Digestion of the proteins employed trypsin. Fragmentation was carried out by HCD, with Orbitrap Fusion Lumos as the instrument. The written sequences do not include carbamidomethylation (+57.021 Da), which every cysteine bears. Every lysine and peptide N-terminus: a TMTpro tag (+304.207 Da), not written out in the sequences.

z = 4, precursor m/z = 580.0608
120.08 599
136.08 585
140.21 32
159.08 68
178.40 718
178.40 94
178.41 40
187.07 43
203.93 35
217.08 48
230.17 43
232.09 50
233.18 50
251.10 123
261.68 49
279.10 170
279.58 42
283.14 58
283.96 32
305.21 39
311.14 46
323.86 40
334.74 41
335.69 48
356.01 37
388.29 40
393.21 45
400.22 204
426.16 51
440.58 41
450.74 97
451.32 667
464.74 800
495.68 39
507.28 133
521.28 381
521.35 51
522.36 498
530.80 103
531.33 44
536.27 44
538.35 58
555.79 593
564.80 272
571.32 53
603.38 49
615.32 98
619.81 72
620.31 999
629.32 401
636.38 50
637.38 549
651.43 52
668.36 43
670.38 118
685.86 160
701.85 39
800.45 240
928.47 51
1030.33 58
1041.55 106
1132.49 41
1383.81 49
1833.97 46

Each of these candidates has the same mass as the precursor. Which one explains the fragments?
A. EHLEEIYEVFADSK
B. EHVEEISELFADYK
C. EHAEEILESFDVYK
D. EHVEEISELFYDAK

It is D, EHVEEISELFYDAK. b and y ions that find a matching peak: 3 for A, 14 for B, 2 for C and 17 for D.

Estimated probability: 99%
Fragment matches:
Imm-F	120.08
Imm-Y	136.08
int DA-CO	159.08
int DA	187.07
int SE	217.08
int YD-CO	251.10
y2²⁺	261.68
int YD	279.10
int FY-CO	283.14
tag ion	305.21
int FY	311.14
b3²⁺	335.69
b4²⁺	400.22
int FYD	426.16
y1	451.32
b5²⁺	464.74
b6²⁺	521.28
y2	522.36
y6²⁺	530.80
b7-H2O²⁺	555.79
b7²⁺	564.80
b2	571.32
b8-H2O²⁺	620.31
b8²⁺	629.32
y3	637.38
b3	670.38
b9²⁺	685.86
y4	800.45
b5	928.47
b6	1041.55